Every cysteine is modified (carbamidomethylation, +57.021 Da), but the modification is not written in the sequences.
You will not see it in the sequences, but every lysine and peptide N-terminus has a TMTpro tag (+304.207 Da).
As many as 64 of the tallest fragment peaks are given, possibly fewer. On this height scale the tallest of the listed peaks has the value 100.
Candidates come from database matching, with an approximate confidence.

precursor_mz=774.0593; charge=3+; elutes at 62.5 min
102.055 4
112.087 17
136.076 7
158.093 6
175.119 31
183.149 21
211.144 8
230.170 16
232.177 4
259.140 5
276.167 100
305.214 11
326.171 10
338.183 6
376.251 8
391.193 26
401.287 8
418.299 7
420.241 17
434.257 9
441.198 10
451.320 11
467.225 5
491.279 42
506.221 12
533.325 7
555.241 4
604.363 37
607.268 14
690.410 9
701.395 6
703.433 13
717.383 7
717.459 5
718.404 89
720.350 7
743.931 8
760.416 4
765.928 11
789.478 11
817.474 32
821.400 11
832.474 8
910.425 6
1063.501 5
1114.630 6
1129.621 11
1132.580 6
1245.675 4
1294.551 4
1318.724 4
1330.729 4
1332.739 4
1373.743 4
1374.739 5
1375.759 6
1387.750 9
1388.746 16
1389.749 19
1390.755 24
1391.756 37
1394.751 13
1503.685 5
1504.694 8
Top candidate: ADLNVPLDDNQTITDDTR
Estimated confidence: 99%
Molecular formula: C90[13C]7H159N25[15N]2O38; Precursor error: +2.0 ppm; Bonds covered: 13 of 17; Protein match: Phosphoglycerate kinase 1, chloroplastic (PGK1, Q9LD57); Taxon: Arabidopsis thaliana; Precursor neutral mass: 2319.156 Da
Identified fragments:
112.087	immonium R-NH3
158.093	y1-NH3
175.119	y1
183.149	internal-PL-CO
211.144	internal-PL
259.140	y2-NH3
276.167	y2
305.214	tag ion
326.171	internal-PLD
376.251	b1
391.193	y3
441.198	internal-PLDD
491.279	b2
506.221	y4
555.241	internal-PLDDN
604.363	b3
607.268	y5
690.410	a4
718.404	b4
720.350	y6
789.478	a5
817.474	b5
821.400	y7
1063.501	y9
1503.685	y13
1504.694	y13 isotope

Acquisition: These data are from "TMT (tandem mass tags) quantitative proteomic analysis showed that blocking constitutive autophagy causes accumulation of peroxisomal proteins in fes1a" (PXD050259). Sample origin: Arabidopsis thaliana. Conditions of this sample: material: seedlings; medium: MS solid medium. Proteins were cut into peptides with trypsin. Setup: Q Exactive HF, HCD.